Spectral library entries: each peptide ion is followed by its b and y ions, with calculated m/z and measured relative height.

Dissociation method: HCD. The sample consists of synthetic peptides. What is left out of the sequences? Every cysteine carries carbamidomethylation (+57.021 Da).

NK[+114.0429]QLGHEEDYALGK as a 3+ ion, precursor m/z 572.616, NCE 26
147.113	11	y1
204.134	31	y2
317.218	12	y3
357.188	40	b2
388.255	5	y4
396.709	11	b6++
461.230	8	b7++
485.247	9	b3
525.752	5	b8++
531.249	25	y9++
551.319	17	y5
559.759	79	y10++
583.265	10	b9++
598.331	9	b4
616.301	61	y11++
655.352	4	b5
664.797	9	b10++
666.346	12	y6
680.331	100	y12++
700.315	22	b11++
756.857	8	b12++
785.368	3	b13++
795.388	19	y7
801.400	69	y13++
924.431	25	y8
1118.511	5	y10
1231.595	2	y11
1399.624	3	b11

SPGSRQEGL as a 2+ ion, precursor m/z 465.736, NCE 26
132.102	5	y1
185.092	14	b2
189.123	8	y2
242.114	3	b3
307.156	1	b6++
371.678	8	b7++
373.693	3	y7++
400.188	10	b8++
422.220	100	y8++
485.247	1	b5
602.326	4	y5
613.305	4	b6
689.358	10	y6
742.348	10	b7
746.379	60	y7
799.369	8	b8
843.432	6	y8

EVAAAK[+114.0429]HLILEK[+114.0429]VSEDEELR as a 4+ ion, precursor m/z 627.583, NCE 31
175.119	7	y1
229.118	14	b2
288.203	11	y2
300.155	2	b3
417.246	7	y3
439.199	3	y7++
488.733	3	y8++
546.288	14	y4
609.802	12	y9++
616.339	3	b15+++
661.315	32	y5
674.323	7	y10++
689.367	3	y15+++
713.046	9	y16+++
730.865	13	y11++
736.725	11	y17+++
760.405	22	y18+++
787.407	7	y12++
790.358	25	y6
793.427	8	y19+++
877.390	100	y7
912.479	6	y14++
976.458	30	y8
1218.596	3	y9
1347.639	3	y10

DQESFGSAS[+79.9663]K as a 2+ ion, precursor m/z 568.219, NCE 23
147.113	3	y1
244.093	100	b2
314.111	4	y2
373.135	36	b3
385.148	4	y3
446.676	1	y8++
460.167	21	b4
472.180	8	y4
529.202	35	y5
607.236	3	b5
664.257	2	b6
676.270	27	y6
751.289	2	b7
763.302	61	y7
892.345	70	y8

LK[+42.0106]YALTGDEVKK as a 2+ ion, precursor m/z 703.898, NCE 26
147.113	6	y1
275.208	6	y2
284.197	83	b2
374.276	3	y3
447.260	23	b3
503.319	7	y4
518.297	15	b4
562.303	5	y10++
618.346	2	y5
631.381	6	b5
647.356	30	y11++
675.367	18	y6
732.429	3	b6
776.415	30	y7
889.499	23	y8
904.477	1	b8
960.536	36	y9
1033.520	4	b9
1123.599	100	y10
1132.589	3	b10
1260.683	3	b11
1293.705	1	y11

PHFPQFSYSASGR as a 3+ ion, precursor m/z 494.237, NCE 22
232.140	4	y2
235.119	13	b2
239.124	6	y5++
304.153	19	b5++
319.172	21	y3
320.656	15	y6++
377.687	11	b6++
382.187	8	b3
390.210	39	y4
421.203	22	b7++
437.706	4	y8++
477.242	100	y5
479.240	1	b4
502.735	4	b8++
546.251	7	b9++
550.262	4	y10++
607.299	41	b5
623.796	2	y11++
625.285	1	b11++
640.305	61	y6
727.337	37	y7
754.367	21	b6
841.399	21	b7
874.405	13	y8
1004.462	7	b8

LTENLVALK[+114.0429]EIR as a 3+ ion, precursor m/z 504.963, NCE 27
175.119	14	y1
215.139	24	b2
288.203	20	y2
330.195	13	y4++
386.737	29	y5++
417.246	32	y3
422.256	31	y6++
458.225	21	b4
471.790	8	y7++
528.332	6	y8++
571.309	29	b5
585.354	13	y9++
649.875	29	y10++
659.383	61	y4
670.377	9	b6
700.399	41	y11++
741.414	13	b7
772.468	44	y5
843.505	100	y6
854.498	3	b8
942.573	34	y7
1055.657	6	y8
1169.700	4	y9

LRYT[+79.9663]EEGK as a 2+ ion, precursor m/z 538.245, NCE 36
147.113	38	y1
204.134	100	y2
270.192	19	b2
333.177	17	y3
433.256	8	b3
462.219	7	y4
614.270	2	b4
743.312	4	b5
872.355	7	b6

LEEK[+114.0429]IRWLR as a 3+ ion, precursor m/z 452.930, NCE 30
175.119	7	y1
243.134	8	b2
288.203	1	y2
315.695	1	y4++
372.237	3	y5++
474.282	2	y3
493.306	10	y6++
557.828	78	y7++
622.349	100	y8++
1069.579	1	b7

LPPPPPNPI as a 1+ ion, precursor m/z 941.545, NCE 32
211.144	5	b2
229.155	9	y2
308.197	6	b3
343.198	2	y3
405.250	6	b4
440.250	6	y4
502.302	2	b5
537.303	71	y5
634.356	50	y6
713.398	3	b7
731.409	100	y7
828.461	24	y8

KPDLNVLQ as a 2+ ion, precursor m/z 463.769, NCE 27
147.076	100	y1
226.155	2	b2
260.160	21	y2
284.658	2	b5++
334.192	3	b6++
390.734	1	b7++
454.266	3	b4
568.309	17	b5
667.377	80	b6
780.461	78	b7

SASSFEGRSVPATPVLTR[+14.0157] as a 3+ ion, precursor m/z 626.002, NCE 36
159.076	44	b2
189.135	23	y1
246.108	9	b3
290.182	5	y2
300.197	22	y5++
350.721	5	y6++
403.266	29	y3
434.766	3	y8++
502.335	22	y4
599.388	100	y5
634.378	21	y12++
698.899	15	y13++
700.435	20	y6
771.472	15	y7
772.433	20	y14++
815.949	25	y15++
844.436	1	b17++
859.465	67	y16++
868.525	72	y8
894.984	3	y17++
909.406	20	b9
967.594	1	y9
1008.474	23	b10
1054.625	4	y10
1176.564	4	b12
1277.612	3	b13